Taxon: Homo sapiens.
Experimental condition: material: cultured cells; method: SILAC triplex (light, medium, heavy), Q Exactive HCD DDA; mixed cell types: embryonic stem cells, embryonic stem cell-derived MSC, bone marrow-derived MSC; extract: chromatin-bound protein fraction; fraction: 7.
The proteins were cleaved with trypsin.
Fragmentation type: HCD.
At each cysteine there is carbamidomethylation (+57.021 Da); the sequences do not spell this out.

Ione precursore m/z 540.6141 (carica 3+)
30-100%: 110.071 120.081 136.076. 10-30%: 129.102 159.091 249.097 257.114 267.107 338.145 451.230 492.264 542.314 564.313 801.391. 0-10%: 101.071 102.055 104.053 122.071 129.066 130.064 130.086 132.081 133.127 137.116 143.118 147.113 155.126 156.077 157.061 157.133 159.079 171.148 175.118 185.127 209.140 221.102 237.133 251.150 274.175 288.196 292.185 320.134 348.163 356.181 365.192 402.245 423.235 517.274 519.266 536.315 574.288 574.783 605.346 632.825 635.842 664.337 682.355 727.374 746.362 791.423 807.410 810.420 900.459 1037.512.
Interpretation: (+42.01)-DVVVQHVHFDGLGR
Posterior probability: 0.99
Other possibilities: none close
Modifications: acetylation on the N-terminus | Elemental formula: C72H110N22O21 | Calculated mass: 1618.8216 Da | Share of listed intensity explained: 46% | Neutral mass: 1618.820 Da | Order not fixed by the main ion series: D1-V2, V4-Q5, G11-G13
Fragment ions:
mz,ion
101.07,Imm-Q
110.07,Imm-H
120.08,Imm-F
175.12,y1
209.14,internal-HV-CO
237.13,internal-HV
257.11,b2
356.18,b3
365.19,internal-VQH
402.25,y4
517.27,y5
519.27,y9++
574.29,y10-H2O++
574.78,y10-NH3++
632.83,y11++
664.34,y6
682.36,y12++
801.39,y7
810.42,p++
900.46,y8
1037.51,y9